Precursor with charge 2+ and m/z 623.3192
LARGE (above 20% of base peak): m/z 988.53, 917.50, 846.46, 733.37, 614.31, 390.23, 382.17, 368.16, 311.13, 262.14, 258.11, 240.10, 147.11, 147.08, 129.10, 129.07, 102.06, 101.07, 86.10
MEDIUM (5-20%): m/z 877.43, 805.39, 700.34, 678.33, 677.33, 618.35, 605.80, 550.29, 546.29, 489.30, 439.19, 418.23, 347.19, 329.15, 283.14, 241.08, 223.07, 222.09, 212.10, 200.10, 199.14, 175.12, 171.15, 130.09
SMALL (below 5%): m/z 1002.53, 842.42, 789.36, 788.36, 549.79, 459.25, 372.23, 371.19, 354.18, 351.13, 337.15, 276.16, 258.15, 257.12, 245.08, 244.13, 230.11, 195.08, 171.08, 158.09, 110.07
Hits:
1. EQAALDEVKDK: confident
Modifications: none
Formula: C52H88N14O21
Monoisotopic mass: 1244.6248 Da
Precursor error: -0.8 ppm
Species: Myxococcus xanthus
Residues whose order the peaks leave open: E1-Q2
Annotated peaks: L/I immonium 86.10, Q immonium 101.07, a_1+ 102.06, y_1-H2O+ 129.10, y_1-NH3+ 130.09, y_1+ 147.11, internal QA 200.10, a_2+ 230.11, b_2-H2O+ 240.10, b_2-NH3+ 241.08, y_2-H2O+ 244.13, internal DE 245.08, b_2+ 258.11, y_2+ 262.14, b_3-H2O+ 311.13, b_3+ 329.15, y_3-H2O+ 372.23, b_4-H2O+ 382.17, y_3+ 390.23, y_8++ 459.25, y_4+ 489.30, y_10-H2O++ 549.79, y_10-NH3++ 550.29, precursor-H2O++ 614.31, y_5+ 618.35, y_6+ 733.37, y_7+ 846.46, y_8+ 917.50, y_9+ 988.53

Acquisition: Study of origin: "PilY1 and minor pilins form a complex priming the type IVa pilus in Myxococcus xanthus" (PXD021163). Biological source: Myxococcus xanthus DK 1622. Sample details: strain: DK1622 derivative. Peptides were generated by digestion with trypsin. Instrument: Q Exactive.